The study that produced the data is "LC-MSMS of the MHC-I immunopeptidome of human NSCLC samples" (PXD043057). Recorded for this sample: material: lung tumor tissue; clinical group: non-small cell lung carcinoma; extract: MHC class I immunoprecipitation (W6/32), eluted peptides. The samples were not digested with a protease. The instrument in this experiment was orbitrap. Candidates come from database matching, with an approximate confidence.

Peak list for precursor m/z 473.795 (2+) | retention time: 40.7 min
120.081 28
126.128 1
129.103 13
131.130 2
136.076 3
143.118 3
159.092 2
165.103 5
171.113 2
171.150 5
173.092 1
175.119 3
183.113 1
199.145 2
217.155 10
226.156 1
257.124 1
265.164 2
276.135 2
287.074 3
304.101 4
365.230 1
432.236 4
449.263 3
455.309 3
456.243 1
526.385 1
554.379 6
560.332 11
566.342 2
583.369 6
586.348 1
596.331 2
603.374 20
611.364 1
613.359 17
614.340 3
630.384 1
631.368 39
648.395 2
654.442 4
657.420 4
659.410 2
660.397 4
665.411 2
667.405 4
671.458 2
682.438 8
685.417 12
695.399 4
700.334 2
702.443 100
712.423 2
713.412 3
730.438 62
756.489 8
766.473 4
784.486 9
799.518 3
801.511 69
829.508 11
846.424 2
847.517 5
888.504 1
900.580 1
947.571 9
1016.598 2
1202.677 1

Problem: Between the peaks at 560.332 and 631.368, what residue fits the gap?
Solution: Delta = 71.036; match: alanine (A) (residue mass 71.037).

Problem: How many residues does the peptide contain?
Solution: 8 amino acid residues.

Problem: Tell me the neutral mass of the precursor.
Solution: By the relation M = (m/z − 1.00728) × 2, M is 945.575 Da.

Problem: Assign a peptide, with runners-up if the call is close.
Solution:
- FQRKAVVV (confident)

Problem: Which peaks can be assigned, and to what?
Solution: 120.081 -> F immonium, 199.145 -> y2-H2O, 217.155 -> y2, 276.135 -> b2, 432.236 -> b3, 455.309 -> int. RKAV, 560.332 -> b4, 603.374 -> a5, 613.359 -> b5-H2O, 614.340 -> b5-NH3, 631.368 -> b5, 671.458 -> y6, 702.443 -> a6, 712.423 -> b6-H2O, 713.412 -> b6-NH3, 730.438 -> b6, 799.518 -> y7, 801.511 -> a7, 829.508 -> b7

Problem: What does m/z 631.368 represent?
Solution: For m/z 631.368, the assignment is b5: the first 5 residues (FQRKA), charge 1+.

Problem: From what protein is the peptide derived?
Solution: Heterogeneous nuclear ribonucleoprotein U (HNRNPU, Q00839), residues 599 to 606.

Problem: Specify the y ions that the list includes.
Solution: y2, y6 and y7.